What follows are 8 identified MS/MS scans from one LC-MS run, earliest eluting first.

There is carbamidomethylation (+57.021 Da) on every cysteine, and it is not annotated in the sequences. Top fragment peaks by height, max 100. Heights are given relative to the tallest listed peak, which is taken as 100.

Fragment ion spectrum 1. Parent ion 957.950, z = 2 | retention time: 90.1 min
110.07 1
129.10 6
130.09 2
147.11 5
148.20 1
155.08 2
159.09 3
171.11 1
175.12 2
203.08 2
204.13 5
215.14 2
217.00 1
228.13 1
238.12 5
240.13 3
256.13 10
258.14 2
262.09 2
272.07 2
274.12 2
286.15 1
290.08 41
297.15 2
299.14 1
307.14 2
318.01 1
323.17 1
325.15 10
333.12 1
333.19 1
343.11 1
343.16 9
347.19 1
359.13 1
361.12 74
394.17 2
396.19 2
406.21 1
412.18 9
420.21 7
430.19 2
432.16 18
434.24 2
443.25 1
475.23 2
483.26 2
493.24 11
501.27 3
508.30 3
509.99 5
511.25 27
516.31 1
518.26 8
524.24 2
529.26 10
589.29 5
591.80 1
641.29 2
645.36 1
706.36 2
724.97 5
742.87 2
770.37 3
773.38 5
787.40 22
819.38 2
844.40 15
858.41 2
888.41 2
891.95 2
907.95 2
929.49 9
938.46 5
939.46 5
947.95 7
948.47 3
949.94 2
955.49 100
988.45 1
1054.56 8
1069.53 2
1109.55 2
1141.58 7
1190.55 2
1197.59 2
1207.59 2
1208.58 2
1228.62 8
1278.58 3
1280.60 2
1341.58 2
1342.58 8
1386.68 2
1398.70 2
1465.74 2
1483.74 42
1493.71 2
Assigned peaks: 129.10 is y1-H2O | 130.09 is y1-NH3 | 147.11 is y1 | 155.08 is int PG | 203.08 is int MA | 238.12 is int PGT-H2O | 240.13 is int AAP | 256.13 is int PGT | 258.14 is y2-H2O | 262.09 is a2 | 272.07 is b2-H2O | 274.12 is int MAA | 290.08 is b2 | 297.15 is int AAPG | 333.12 is a3 | 343.11 is b3-H2O | 343.16 is int PGTS | 347.19 is y3 | 361.12 is b3 | 430.19 is int PGTSS | 432.16 is b4 | 518.26 is y5 | 529.26 is int PGTSSV | 589.29 is y6 | 770.37 is y8-NH3 | 787.40 is y8 | 938.46 is y10-NH3 | 939.46 is y10-NH3 M+1 | 955.49 is y10 | 1054.56 is y11 | 1141.58 is y12 | 1228.62 is y13 | 1386.68 is y15 | 1465.74 is y16-H2O | 1483.74 is y16
Top candidate: [Carbamyl]-DMAAPGTSSVPAPTAGNAEK (99%)
Precursor neutral mass: 1913.885 Da

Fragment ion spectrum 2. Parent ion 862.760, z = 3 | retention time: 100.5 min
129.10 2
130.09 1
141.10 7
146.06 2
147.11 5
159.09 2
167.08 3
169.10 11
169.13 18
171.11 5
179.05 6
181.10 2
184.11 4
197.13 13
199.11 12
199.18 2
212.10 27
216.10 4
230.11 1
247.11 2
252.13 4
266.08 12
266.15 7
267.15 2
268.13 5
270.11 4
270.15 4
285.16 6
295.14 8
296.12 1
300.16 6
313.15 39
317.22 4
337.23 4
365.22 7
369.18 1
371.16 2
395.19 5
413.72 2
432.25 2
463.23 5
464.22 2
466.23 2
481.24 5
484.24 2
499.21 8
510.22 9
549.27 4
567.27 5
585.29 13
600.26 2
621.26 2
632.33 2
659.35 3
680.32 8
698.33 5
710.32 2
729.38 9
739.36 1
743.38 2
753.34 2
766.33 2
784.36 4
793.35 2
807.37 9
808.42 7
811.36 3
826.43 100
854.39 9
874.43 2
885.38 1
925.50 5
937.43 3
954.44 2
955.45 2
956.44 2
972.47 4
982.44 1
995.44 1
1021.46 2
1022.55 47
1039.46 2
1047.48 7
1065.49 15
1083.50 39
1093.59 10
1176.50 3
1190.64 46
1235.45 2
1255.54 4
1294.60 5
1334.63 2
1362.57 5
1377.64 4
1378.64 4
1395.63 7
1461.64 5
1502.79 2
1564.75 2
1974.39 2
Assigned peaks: 129.10 is y1-H2O | 130.09 is y1-NH3 | 141.10 is int PA-CO | 147.11 is y1 | 169.10 is int PA | 169.13 is int PV-CO | 171.11 is a2 | 181.10 is b2-H2O | 184.11 is int PN-CO | 197.13 is int PV | 199.11 is b2 | 212.10 is int PN | 216.10 is int NT | 230.11 is int TQ | 252.13 is int TPA-H2O | 266.15 is int PAP | 270.11 is int PGD | 270.15 is int TPA | 295.14 is int PNT-H2O | 300.16 is b3 | 313.15 is int PNT | 317.22 is y3 | 365.22 is int PAPV | 371.16 is int TPGD | 395.19 is int PPAE | 413.72 is y8^2 | 432.25 is y4 | 466.23 is b5-H2O | 481.24 is int PNTPA | 484.24 is b5 | 499.21 is int PGDTQ | 510.22 is int PPAED | 567.27 is b6-H2O | 585.29 is b6 | 632.33 is y6 | 729.38 is y7 | 739.36 is b8 | 743.38 is y15-NH3^2 | 808.42 is y8-H2O | 826.43 is y8 | 854.39 is b9 | 925.50 is y9 | 937.43 is b10-H2O | 1022.55 is y10 | 1065.49 is b11-H2O | 1083.50 is b11 | 1093.59 is y11 | 1190.64 is y12 | 1294.60 is b13 | 1377.64 is b14-H2O | 1378.64 is b14-H2O M+1 | 1395.63 is b14 | 1502.79 is y15
Top candidate: TPTPSTPGDTQPNTPAPVPPAEDGIK via the M+1 peak (90%)
Precursor neutral mass: 2585.258 Da (M+1 peak)

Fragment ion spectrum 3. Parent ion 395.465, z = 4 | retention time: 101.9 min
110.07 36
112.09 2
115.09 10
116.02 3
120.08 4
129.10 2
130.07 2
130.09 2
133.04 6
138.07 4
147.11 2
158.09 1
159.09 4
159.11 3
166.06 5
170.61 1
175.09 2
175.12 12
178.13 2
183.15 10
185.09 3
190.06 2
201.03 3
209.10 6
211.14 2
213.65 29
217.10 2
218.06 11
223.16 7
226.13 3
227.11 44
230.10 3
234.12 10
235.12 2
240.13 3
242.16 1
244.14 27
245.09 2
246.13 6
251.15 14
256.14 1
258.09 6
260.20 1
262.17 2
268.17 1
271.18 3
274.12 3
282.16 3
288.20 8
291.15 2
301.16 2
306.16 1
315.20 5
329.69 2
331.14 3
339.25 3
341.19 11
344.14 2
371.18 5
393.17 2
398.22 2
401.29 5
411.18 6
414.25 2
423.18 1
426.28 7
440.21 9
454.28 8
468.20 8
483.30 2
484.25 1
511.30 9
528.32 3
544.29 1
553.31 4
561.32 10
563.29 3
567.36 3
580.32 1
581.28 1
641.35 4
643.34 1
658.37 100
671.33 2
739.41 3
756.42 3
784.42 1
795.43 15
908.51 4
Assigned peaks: 110.07 is imm. H | 112.09 is imm. R-NH3 | 133.04 is imm. C(cam) | 158.09 is y1-NH3 | 175.12 is y1 | 183.15 is int PL-CO | 190.06 is int GC-CO | 211.14 is int PL | 218.06 is int GC | 223.16 is int LH-CO | 226.13 is b2-H2O | 227.11 is b2-NH3 | 230.10 is int PC-CO | 235.12 is int HP | 244.14 is b2 | 246.13 is int CL-CO | 251.15 is int LH | 258.09 is int PC | 268.17 is int PLG | 274.12 is int CL | 288.20 is y2 | 329.69 is y5^2 | 331.14 is int LGC | 341.19 is b3 | 371.18 is int PCI | 398.22 is y6^2 | 401.29 is y3 | 411.18 is int CLH | 426.28 is a4 | 454.28 is b4 | 468.20 is int GCLH | 483.30 is a5 | 511.30 is b5 | 544.29 is y4-NH3 | 561.32 is y4 | 563.29 is y9^2 | 641.35 is y5-NH3 | 643.34 is a6 | 658.37 is y5 | 671.33 is b6 | 756.42 is a7 | 784.42 is b7 | 795.43 is y6 | 908.51 is y7
Top candidate: SRPLGCLHPCILR (99%)
Precursor neutral mass: 1577.831 Da

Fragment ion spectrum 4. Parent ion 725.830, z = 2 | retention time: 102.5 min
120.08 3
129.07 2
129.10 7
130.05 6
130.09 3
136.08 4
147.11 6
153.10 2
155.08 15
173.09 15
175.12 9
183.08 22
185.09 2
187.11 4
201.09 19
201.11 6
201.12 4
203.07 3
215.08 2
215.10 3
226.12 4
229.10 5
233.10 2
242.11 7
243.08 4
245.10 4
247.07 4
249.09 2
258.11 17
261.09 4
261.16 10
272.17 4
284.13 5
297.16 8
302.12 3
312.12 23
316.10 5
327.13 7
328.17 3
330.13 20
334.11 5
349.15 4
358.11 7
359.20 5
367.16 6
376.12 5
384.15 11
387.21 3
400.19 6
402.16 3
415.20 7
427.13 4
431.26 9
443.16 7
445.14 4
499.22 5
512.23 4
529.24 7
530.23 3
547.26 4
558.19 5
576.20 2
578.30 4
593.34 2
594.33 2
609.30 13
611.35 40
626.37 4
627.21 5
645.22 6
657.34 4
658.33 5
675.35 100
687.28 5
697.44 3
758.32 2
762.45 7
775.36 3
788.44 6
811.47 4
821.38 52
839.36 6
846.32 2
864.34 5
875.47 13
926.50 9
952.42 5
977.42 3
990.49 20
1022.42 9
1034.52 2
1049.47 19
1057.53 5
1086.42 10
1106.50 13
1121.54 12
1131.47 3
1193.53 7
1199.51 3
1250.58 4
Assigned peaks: 129.10 is y1-H2O | 130.09 is y1-NH3 | 147.11 is y1 | 173.09 is a2 | 183.08 is b2-H2O | 201.09 is b2 | 261.16 is y2 | 302.12 is int PM[Oxidation]G | 312.12 is b3-H2O | 316.10 is int MDS-H2O | 330.13 is b3 | 334.11 is int MDS | 358.11 is int EMD-H2O | 376.12 is int EMD | 415.20 is int IPM[Oxidation]G | 431.26 is y4 | 443.16 is b4-H2O | 529.24 is int PM[Oxidation]GLN | 558.19 is b5-H2O | 576.20 is b5 | 578.30 is y5 | 611.35 is y6-CH4SO | 645.22 is b6-H2O | 658.33 is y6-NH3 | 675.35 is y6 | 788.44 is y7 | 811.47 is y8-CH4SO | 875.47 is y8 | 926.50 is y9-CH4SO | 990.49 is y9 | 1057.53 is y10-CH4SO | 1121.54 is y10 | 1250.58 is y11
Top candidate: EAEMDSIPM[Oxidation]GLNK (99%)
Precursor neutral mass: 1449.645 Da

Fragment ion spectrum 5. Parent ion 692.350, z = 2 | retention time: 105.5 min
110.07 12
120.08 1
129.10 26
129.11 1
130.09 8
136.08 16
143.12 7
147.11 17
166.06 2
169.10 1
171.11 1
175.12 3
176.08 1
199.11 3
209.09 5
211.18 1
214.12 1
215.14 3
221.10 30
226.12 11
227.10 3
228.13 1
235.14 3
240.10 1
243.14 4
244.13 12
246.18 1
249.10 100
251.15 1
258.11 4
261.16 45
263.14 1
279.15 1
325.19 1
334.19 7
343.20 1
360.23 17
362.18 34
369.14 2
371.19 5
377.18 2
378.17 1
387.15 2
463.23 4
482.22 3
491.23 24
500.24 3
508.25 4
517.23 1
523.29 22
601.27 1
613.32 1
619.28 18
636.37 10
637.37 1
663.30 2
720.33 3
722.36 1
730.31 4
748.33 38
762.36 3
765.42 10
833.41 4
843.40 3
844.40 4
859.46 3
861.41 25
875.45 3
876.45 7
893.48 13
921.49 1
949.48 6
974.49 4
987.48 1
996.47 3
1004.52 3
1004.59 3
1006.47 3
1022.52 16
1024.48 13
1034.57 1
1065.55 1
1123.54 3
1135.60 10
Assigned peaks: 110.07 is imm. H | 129.10 is y1-H2O | 130.09 is y1-NH3 | 136.08 is imm. Y | 147.11 is y1 | 214.12 is int VN | 221.10 is a2 | 235.14 is int YV-CO | 240.10 is int EQ-H2O | 243.14 is y2-H2O | 244.13 is y2-NH3 | 249.10 is b2 | 251.15 is int HL | 258.11 is int EQ | 261.16 is y2 | 263.14 is int YV | 334.19 is a3 | 343.20 is y3-NH3 | 360.23 is y3 | 362.18 is b3 | 369.14 is int EQE-H2O | 371.19 is int LEQ | 377.18 is int YVN | 387.15 is int EQE | 463.23 is a4 | 491.23 is b4 | 500.24 is int LEQE | 508.25 is int HLEQ | 523.29 is y4 | 601.27 is b5-H2O | 619.28 is b5 | 636.37 is y5 | 720.33 is a6 | 730.31 is b6-H2O | 748.33 is b6 | 765.42 is y6 | 833.41 is a7 | 843.40 is b7-H2O | 861.41 is b7 | 876.45 is y7-NH3 | 893.48 is y7 | 996.47 is a8 | 1006.47 is b8-H2O | 1022.52 is y8 | 1024.48 is b8 | 1123.54 is b9 | 1135.60 is y9
Top candidate: [Gln->pyro-Glu]-QHLEQEIYVNK (99%)
Precursor neutral mass: 1382.685 Da

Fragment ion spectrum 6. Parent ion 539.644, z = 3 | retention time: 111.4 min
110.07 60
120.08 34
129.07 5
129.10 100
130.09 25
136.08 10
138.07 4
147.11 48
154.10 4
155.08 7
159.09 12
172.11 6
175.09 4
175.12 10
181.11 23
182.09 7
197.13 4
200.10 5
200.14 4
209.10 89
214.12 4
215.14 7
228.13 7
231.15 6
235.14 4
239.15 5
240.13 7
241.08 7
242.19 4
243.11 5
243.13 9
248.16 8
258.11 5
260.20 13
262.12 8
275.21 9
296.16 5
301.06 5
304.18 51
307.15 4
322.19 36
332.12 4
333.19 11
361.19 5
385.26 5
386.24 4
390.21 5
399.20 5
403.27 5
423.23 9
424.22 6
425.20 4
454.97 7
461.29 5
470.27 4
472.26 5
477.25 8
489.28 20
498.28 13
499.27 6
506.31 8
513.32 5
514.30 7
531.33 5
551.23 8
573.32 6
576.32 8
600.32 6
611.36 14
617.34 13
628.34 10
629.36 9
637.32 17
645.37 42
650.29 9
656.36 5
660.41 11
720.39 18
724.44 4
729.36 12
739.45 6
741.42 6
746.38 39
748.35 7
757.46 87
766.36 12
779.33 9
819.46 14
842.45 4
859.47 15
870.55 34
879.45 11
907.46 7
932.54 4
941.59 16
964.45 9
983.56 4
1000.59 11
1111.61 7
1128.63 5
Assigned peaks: 120.08 is imm. F | 129.10 is y1-H2O | 130.09 is y1-NH3 | 147.11 is y1 | 214.12 is int GGV | 262.12 is int FGG | 275.21 is y2 | 333.19 is b3 | 361.19 is int FGGV | 385.26 is y3-H2O | 386.24 is y3-NH3 | 390.21 is b4 | 403.27 is y3 | 461.29 is a5 | 472.26 is b5-NH3 | 489.28 is b5 | 513.32 is y4-H2O | 514.30 is y4-NH3 | 531.33 is y4 | 600.32 is b6-NH3 | 617.34 is b6 | 628.34 is y5-NH3 | 645.37 is y5 | 729.36 is b7-NH3 | 741.42 is y6-NH3 | 746.38 is b7 | 842.45 is b8-NH3 | 859.47 is b8 | 983.56 is y8-NH3 | 1000.59 is y8 | 1111.61 is y9-NH3 | 1128.63 is y9
Top candidate: KFGGVQELLNQQKK (99%)
Precursor neutral mass: 1615.910 Da

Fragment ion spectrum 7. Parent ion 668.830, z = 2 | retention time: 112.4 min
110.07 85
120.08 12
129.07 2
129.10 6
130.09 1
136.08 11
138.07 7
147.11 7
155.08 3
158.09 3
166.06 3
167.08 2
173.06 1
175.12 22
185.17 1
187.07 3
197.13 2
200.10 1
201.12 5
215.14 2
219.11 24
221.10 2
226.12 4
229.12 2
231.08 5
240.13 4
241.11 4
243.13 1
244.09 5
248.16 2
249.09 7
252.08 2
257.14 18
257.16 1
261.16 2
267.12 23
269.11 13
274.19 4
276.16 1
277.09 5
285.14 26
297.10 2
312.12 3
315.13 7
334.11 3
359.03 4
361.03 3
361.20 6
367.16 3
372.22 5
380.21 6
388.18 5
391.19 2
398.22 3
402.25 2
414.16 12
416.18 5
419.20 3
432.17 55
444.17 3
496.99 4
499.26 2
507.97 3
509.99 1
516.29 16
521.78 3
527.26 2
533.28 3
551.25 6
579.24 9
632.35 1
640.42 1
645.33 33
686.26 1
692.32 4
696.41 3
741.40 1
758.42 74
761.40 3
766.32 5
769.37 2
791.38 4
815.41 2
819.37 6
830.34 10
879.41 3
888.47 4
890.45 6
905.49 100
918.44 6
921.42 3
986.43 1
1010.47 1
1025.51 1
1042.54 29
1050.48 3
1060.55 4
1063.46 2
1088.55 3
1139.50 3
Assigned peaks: 110.07 is imm. H | 120.08 is imm. F | 136.08 is imm. Y | 158.09 is y1-NH3 | 175.12 is y1 | 215.14 is int LE-CO | 241.11 is int MH-CO | 243.13 is int LE | 244.09 is int EN | 257.14 is int HF-CO | 257.16 is y2-NH3 | 261.16 is int FL | 267.12 is a2 | 269.11 is int MH | 274.19 is y2 | 285.14 is int HF | 398.22 is int HFL | 402.25 is y3 | 414.16 is b3-H2O | 416.18 is int MHF | 432.17 is b3 | 499.26 is y4-NH3 | 516.29 is y4 | 521.78 is y8^2 | 527.26 is int HFLE | 551.25 is a4 | 579.24 is b4 | 645.33 is y5 | 692.32 is b5 | 741.40 is y6-NH3 | 758.42 is y6 | 905.49 is y7 | 1042.54 is y8 | 1063.46 is b8
Top candidate: YMHFLENQVR (99%)
Precursor neutral mass: 1335.645 Da

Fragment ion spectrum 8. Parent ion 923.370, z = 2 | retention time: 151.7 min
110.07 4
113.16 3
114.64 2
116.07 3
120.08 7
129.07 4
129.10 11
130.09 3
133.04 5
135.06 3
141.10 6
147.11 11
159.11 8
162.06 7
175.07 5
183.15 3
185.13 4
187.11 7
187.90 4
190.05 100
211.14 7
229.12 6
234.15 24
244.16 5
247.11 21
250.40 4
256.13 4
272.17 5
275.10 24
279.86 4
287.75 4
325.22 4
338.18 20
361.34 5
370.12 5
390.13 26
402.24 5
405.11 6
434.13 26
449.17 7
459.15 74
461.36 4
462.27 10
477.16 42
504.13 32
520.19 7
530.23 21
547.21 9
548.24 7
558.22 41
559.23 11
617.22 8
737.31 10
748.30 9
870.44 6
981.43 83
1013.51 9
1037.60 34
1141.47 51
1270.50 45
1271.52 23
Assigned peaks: 120.08 is imm. F | 129.10 is y1-H2O | 130.09 is y1-NH3 | 133.04 is imm. C(cam) | 147.11 is y1 | 159.11 is int SV-CO | 187.11 is int SV | 229.12 is int VE | 234.15 is y2 | 247.11 is a2 | 275.10 is b2 | 390.13 is b3 | 405.11 is int CDE | 449.17 is a4 | 459.15 is b4-H2O | 477.16 is b4 | 520.19 is int PFCD | 558.22 is b5-H2O | 737.31 is y6 | 981.43 is y8 | 1141.47 is y9
Top candidate: [Gln->pyro-Glu]-QYDSVECPFCDEVSK (99%)
Precursor neutral mass: 1844.725 Da

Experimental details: Taxonomy: Homo sapiens. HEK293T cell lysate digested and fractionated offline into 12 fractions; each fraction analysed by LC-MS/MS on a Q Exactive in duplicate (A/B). Sample conditions: strain: HEK293T; material: cells; method: Q Exactive, data-dependent MS/MS. Proteins were cut into peptides with trypsin. The spectra were recorded with HCD fragmentation.